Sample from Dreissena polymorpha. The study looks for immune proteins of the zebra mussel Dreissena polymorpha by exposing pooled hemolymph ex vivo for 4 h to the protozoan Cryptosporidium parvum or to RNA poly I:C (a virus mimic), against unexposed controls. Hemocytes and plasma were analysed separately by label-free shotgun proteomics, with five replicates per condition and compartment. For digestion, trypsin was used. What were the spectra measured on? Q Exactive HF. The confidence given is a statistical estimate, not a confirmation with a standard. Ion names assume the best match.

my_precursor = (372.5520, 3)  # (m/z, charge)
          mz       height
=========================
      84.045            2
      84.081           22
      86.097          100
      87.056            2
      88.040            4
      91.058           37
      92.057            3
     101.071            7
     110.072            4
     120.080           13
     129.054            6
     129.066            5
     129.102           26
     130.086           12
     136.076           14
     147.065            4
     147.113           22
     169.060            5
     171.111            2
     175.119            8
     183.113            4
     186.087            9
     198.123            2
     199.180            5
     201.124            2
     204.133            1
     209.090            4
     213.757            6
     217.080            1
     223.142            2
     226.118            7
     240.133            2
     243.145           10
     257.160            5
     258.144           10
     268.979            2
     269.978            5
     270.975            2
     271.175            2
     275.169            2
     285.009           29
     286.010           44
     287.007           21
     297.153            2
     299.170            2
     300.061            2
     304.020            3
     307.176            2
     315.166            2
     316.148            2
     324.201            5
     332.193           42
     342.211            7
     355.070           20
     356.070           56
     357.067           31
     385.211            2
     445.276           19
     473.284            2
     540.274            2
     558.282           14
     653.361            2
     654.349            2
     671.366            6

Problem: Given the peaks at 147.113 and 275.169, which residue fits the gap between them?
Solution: The difference is 128.056, which corresponds to glutamine (Q), residue mass 128.059.

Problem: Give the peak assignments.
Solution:
147.113: y1
275.169: y2
332.193: y3
445.276: y4
223.142: y4++
243.145: b2
342.211: b3
558.282: b5
671.366: b6
129.102: y1-H2O
130.086: y1-NH3
257.160: y2-H2O
258.144: y2-NH3
315.166: y3-NH3
271.175: y5-NH3++
226.118: b2-NH3
324.201: b3-H2O
540.274: b5-H2O
653.361: b6-H2O
654.349: b6-NH3
87.056: a1
299.170: int(LGQ)
316.148: int(VTD)
84.045: Q-NH3 immonium
84.081: K-NH3 immonium
86.097: L/I immonium
88.040: D immonium
101.071: Q immonium

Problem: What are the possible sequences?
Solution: NKVTDLLGQK [high]

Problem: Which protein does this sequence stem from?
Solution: Apple domain-containing protein (DPMN_079642, A0A9D4BQ93), residues 51 to 60.

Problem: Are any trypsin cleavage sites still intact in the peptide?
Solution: 1, on the C-terminal side of K2.